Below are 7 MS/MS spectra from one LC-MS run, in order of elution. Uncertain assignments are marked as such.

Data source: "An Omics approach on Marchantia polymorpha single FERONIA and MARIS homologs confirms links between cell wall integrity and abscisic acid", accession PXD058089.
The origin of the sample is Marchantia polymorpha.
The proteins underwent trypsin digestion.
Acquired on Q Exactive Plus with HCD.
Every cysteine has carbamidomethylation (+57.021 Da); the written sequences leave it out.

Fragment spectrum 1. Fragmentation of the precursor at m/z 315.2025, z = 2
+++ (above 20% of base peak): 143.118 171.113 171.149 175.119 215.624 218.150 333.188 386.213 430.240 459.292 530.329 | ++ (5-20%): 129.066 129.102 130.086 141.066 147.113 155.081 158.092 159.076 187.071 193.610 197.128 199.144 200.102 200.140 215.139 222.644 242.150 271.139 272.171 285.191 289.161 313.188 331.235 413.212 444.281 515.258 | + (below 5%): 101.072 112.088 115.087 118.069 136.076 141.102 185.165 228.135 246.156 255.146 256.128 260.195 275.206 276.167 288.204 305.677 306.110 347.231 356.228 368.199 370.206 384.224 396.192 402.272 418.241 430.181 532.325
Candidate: VAGAIAK (probable)
Molecular formula: C28H52N8O8
Precursor neutral mass: 628.390 Da
Fragment ions: y6 530.329, y5 459.292, a2 143.118, y2 218.150, b2 171.113, y1 147.113, y1-H2O 129.102, internal GAI 242.150, internal AGAI 313.188, y3 331.235, internal AGA 200.102, y1-NH3 130.086, a3 200.140, y4 402.272, b3 228.135

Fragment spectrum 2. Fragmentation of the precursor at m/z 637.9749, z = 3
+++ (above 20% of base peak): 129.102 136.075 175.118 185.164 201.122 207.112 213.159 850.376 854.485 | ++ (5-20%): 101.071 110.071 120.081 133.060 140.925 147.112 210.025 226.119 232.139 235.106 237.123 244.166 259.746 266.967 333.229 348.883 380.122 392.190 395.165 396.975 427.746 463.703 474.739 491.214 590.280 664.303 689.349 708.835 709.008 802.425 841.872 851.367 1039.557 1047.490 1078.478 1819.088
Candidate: unassigned
Precursor neutral mass: 1910.903 Da

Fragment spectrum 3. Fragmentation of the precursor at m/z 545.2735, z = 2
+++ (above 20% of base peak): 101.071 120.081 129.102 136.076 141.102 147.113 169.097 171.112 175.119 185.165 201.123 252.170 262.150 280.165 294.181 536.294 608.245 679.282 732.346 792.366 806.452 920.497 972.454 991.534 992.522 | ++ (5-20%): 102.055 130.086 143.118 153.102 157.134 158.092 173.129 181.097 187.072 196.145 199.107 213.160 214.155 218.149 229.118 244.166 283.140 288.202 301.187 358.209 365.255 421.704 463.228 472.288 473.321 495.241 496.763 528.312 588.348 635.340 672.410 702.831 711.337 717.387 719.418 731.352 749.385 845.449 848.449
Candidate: no reliable match
Precursor neutral mass: 1088.532 Da

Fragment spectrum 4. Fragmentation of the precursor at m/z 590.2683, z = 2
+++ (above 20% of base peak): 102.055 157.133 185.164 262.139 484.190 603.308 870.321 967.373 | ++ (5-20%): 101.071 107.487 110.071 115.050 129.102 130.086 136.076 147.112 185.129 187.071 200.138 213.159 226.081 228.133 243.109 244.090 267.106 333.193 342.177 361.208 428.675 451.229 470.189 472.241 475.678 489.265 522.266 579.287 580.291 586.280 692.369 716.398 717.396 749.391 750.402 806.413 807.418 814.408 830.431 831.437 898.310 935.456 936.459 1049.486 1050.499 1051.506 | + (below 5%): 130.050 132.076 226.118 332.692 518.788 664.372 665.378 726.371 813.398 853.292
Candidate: EDENAKM(ox)QAK (probable)
Molecular formula: C46H78N14O20S
Precursor neutral mass: 1178.522 Da
Fragment ions: a1 102.055, y1 147.112, y1-H2O 129.102, y9 M+1 1051.506, y6 692.369, y9 1050.499, y1-NH3 130.086, y2-H2O 200.138, y7 806.413, immonium Q 101.071, y8 935.456
Probably mixed in: ALEHAGLGGENLNQVDK (3+, m/z 588.97): b2 185.129, y2 262.139, y3 361.208, b4 451.229, y4 489.265, b5 522.266, b6 579.287, y5 603.308, b8 749.391, y7 830.431

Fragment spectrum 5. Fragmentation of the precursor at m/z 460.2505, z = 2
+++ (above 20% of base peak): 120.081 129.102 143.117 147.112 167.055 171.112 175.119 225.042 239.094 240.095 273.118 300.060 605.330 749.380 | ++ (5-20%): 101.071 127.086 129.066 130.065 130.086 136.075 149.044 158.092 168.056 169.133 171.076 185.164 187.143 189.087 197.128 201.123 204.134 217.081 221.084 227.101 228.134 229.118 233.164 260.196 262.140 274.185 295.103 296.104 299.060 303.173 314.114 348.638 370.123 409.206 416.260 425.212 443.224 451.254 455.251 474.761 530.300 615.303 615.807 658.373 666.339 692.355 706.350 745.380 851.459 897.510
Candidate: GLGSPVFDK (likely)
Precursor neutral mass: 918.486 Da
Fragment ions: a2 143.117, immonium F 120.081, y1-H2O 129.102, y7 749.380, y1 147.112, b2 171.112, y5 605.330, y1-NH3 130.086, y3 409.206, b3 228.134, y5++ 303.173, y6 692.355, y2 262.140

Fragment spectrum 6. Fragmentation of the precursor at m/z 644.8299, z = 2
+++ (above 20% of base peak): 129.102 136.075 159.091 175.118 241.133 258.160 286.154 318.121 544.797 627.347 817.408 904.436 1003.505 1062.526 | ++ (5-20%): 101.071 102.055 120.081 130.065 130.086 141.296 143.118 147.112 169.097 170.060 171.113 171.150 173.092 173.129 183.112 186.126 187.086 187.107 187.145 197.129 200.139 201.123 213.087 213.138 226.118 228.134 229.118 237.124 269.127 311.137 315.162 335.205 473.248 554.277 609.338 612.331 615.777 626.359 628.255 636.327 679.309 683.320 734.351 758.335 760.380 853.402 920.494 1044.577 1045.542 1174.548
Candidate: WVVSGGEDNVVK (probable)
Molecular formula: C57H89N15O19
Precursor neutral mass: 1287.645 Da
Fragment ions: a2 258.160, y10 1003.505, b2 286.154, y9 904.436, y1-H2O 129.102, y8 817.408, immonium W 159.091, y1 147.112, y1-NH3 130.086, immonium E 102.055, y7 760.380

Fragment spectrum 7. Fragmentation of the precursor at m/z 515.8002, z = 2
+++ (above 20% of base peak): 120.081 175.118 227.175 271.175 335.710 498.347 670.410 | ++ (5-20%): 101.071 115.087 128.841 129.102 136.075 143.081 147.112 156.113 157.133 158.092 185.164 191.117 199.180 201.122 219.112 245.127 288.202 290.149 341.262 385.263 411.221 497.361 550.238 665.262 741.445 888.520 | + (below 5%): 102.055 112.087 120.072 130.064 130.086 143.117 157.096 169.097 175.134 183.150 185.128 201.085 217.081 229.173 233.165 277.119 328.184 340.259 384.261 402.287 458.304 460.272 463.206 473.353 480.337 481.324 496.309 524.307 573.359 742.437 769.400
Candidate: AAFAPLEAIK (probable)
Molecular formula: C49H79N11O13
Precursor neutral mass: 1029.586 Da
Fragment ions: immonium F 120.081, y6 670.410, y6++ 335.710, a2 115.087, b3 290.149, y7 741.445, internal APLE 411.221, b2 143.081, y8 888.520, y1 147.112, y1-H2O 129.102, internal PLEAI 524.307, y1-NH3 130.086, immonium E 102.055, y4 460.272, y5 573.359